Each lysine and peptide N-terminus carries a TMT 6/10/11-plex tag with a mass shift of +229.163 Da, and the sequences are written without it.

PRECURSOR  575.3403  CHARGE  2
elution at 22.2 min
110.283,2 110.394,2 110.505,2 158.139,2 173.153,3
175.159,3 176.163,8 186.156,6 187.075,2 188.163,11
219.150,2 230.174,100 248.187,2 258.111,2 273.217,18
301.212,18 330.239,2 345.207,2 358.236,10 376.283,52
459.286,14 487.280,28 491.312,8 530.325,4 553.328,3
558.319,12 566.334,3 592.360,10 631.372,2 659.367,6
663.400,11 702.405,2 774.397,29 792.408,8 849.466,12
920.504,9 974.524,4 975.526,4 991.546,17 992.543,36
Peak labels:
mz,ion
187.08,int GE
230.17,cleaved tag
258.11,int GEA
273.22,a1
301.21,b1
330.24,a2
358.24,b2
376.28,y1
459.29,a3
487.28,b3
491.31,y2
530.33,a4
558.32,b4
566.33,precursor-H2O++
592.36,y3
631.37,a5
659.37,b5
663.40,y4
774.40,b6
849.47,y6
Hits:
  AGEATDK (prob. 90%)
Molecular formula: C43[13C]8H86N10[15N]2O17
Calculated mass: 1148.6443 Da
Explained intensity: 73%
Bonds covered: 6 of 6
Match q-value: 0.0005
Neutral mass: 1148.666 Da

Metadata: For digestion, trypsin was used. Dissociation method: HCD.